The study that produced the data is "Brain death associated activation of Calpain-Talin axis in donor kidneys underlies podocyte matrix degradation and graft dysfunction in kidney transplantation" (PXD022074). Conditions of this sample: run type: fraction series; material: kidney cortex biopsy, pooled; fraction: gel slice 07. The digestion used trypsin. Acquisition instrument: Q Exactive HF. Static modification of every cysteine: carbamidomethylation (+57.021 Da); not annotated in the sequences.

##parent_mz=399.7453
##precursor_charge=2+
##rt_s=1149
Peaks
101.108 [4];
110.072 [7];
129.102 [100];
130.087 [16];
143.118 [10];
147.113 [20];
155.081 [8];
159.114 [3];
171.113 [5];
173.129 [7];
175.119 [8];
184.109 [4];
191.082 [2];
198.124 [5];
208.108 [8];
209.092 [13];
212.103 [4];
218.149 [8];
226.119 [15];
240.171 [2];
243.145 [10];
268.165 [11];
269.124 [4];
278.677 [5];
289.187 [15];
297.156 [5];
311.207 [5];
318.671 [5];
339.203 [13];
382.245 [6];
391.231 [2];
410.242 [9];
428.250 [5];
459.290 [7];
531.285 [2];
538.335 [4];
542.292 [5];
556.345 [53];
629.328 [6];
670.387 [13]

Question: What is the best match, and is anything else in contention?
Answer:
1. KNPGIAAK (99%)

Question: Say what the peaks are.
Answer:
  101.108 a_1
  129.102 y_1-H2O
  130.087 y_1-NH3
  147.113 y_1
  218.149 y_2
  226.119 b_2-NH3
  243.145 b_2
  268.165 int(PGI)
  269.124 int(NPG)
  278.677 y_6²⁺
  289.187 y_3
  339.203 int(PGIA)
  391.231 parent-NH3²⁺
  410.242 int(PGIAA)
  459.290 y_5
  556.345 y_6
  670.387 y_7

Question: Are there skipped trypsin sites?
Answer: Count: 1. Location: after K1.